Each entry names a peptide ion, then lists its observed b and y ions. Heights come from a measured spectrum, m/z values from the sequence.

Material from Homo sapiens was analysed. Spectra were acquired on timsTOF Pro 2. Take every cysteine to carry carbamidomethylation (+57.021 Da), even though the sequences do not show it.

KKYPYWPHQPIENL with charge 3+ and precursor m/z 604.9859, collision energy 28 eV
246.145 546 y2
375.187 796 y3
420.261 812 b3
433.732 343 b6^2+
517.313 203 b4
614.817 999 b9^2+
719.885 156 b11^2+
784.406 780 b12^2+
842.928 375 y13^2+
866.456 156 b6
963.509 406 b7
1228.626 640 b9

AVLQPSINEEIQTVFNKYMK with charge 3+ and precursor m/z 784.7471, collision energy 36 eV
284.197 569 b3
412.255 670 b4
441.217 809 y3
596.340 607 b6
683.354 316 y5
709.424 278 b7
822.409 266 y13^2+
830.423 999 y6
952.510 468 b9
956.512 658 b17^2+
970.993 860 y16^2+
1030.539 594 y8
1035.022 493 y17^2+
1081.552 278 b10
1091.564 493 y18^2+
1158.598 164 y9
1194.636 683 b11
1271.682 417 y10
1400.724 405 y11

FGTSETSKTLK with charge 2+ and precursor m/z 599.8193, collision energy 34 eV
306.145 962 b3
361.245 481 y3
576.372 999 y5
677.419 740 y6
806.462 370 y7
893.494 259 y8
939.442 906 b9
994.542 980 y9
1051.563 204 y10

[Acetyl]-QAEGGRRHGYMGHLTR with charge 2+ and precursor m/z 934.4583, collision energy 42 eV
714.372 118 y6
877.435 110 y7
934.456 494 y8
934.460 999 b8
991.482 113 b9
1693.798 33 b15

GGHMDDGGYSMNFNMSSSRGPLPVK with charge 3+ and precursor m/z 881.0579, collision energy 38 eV
252.109 252 b3
343.234 547 y3
383.150 988 b4
383.750 431 y7^2+
498.177 662 b5
514.298 473 y10^2+
610.392 263 y6
611.716 810 b12^2+
613.203 747 b6
636.840 315 y12^2+
685.250 925 b13^2+
727.246 326 b8
742.272 568 b14^2+
767.396 379 y14^2+
832.916 137 y15^2+
876.432 294 y16^2+
890.310 484 b9
894.824 337 b17^2+
940.557 252 y9
977.342 210 b10
1014.985 484 y19^2+
1027.589 421 y10
1072.499 400 y20^2+
1130.012 725 y21^2+
1149.970 999 b22^2+
1195.532 579 y22^2+
1248.031 389 b24^2+
1272.673 116 y12
1369.494 484 b13
1419.741 610 y13

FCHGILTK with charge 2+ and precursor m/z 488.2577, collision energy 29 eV
248.160 409 y2
308.106 620 b2
361.245 379 y3
445.165 439 b3
474.329 182 y4
502.187 802 b4
531.350 999 y5
615.271 545 b5
668.409 818 y6
728.355 303 b6
828.440 151 y7

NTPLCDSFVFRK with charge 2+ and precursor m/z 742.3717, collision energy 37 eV
426.235 446 b4
450.282 714 y3
549.351 232 y4
696.419 464 y5
783.451 999 y6
788.324 945 b7
898.478 214 y7
935.393 392 b8
1058.509 999 y8
1171.593 392 y9
1181.530 945 b10
1268.646 642 y10

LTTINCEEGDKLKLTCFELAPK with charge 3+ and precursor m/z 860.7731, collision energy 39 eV
244.166 597 y2
315.203 146 y3
316.187 264 b3
428.287 270 y4
429.271 264 b4
543.314 236 b5
557.329 146 y5
603.831 312 y10^2+
660.373 215 y11^2+
687.832 257 b12^2+
703.344 354 b6
704.398 222 y6
724.421 305 y12^2+
781.934 472 y13^2+
832.387 69 b7
864.428 69 y7
874.966 90 y15^2+
939.487 354 y16^2+
961.430 215 b8
965.476 146 y8
1012.495 389 b17^2+
1019.503 298 y17^2+
1076.524 673 y18^2+
1077.016 999 b18^2+
1078.560 69 y9
1133.066 257 y19^2+
1133.478 395 b10
1133.558 479 b19^2+
1169.077 645 b20^2+
1183.590 881 y20^2+
1234.114 305 y21^2+
1374.657 201 b12
1447.834 146 y12
1502.752 173 b13

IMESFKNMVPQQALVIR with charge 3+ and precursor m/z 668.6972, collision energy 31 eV
374.174 142 b3
387.271 71 y3
462.785 999 y8^2+
491.230 408 b8^2+
500.355 201 y4
512.319 154 y9^2+
540.764 77 b9^2+
571.393 408 y5
699.451 443 y6
717.349 154 b12^2+
736.370 136 b6
827.510 59 y7
850.413 301 b7
880.480 325 y15^2+
924.562 384 y8
946.000 337 y16^2+
981.453 130 b8
1080.522 59 b9

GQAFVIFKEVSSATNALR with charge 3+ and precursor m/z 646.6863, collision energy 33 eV
574.331 888 y5
588.323 999 y11^2+
645.368 222 y6
718.399 599 y13^2+
732.400 777 y7
767.933 799 y14^2+
819.432 533 y8
876.986 533 y16^2+
918.500 222 y9
1047.543 977 y10
1175.638 977 y11
1322.706 244 y12

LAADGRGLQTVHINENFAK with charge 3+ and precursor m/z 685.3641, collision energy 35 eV
365.218 422 y3
441.743 211 b9^2+
479.261 358 y4
486.749 834 y8^2+
492.267 394 b10^2+
536.283 284 y9^2+
584.315 211 b6
586.807 312 y10^2+
608.304 110 y5
610.331 999 b12^2+
666.873 605 b13^2+
722.347 92 y6
723.894 449 b14^2+
754.421 990 b8
788.416 275 b15^2+
835.431 541 y7
882.479 293 b9
899.963 302 y16^2+
918.971 211 b17^2+
935.482 92 y17^2+
954.490 247 b18^2+
971.000 275 y18^2+
972.490 312 y8
983.527 128 b10
1071.558 257 y9
1082.595 330 b11
1172.606 275 y10
1219.654 101 b12
1332.738 358 b13

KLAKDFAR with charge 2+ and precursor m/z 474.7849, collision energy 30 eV
393.224 494 y3
508.251 456 y4
636.346 194 y5
707.383 999 y6
820.468 422 y7

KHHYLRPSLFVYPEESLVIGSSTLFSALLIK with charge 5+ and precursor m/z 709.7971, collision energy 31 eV
373.281 509 y3
566.822 509 b9^2+
640.357 215 b10^2+
689.891 823 b11^2+
771.422 607 b12^2+
791.503 392 y7
884.470 999 b14^2+
1005.634 196 y9

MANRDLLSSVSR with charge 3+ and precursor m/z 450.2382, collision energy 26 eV
361.219 324 y3
448.251 495 y4
451.232 315 b8^2+
516.793 234 y9^2+
535.283 999 y5
573.815 522 y10^2+
588.256 216 b5
609.333 261 y11^2+
701.340 117 b6
761.452 126 y7
876.479 225 y8
988.488 198 b9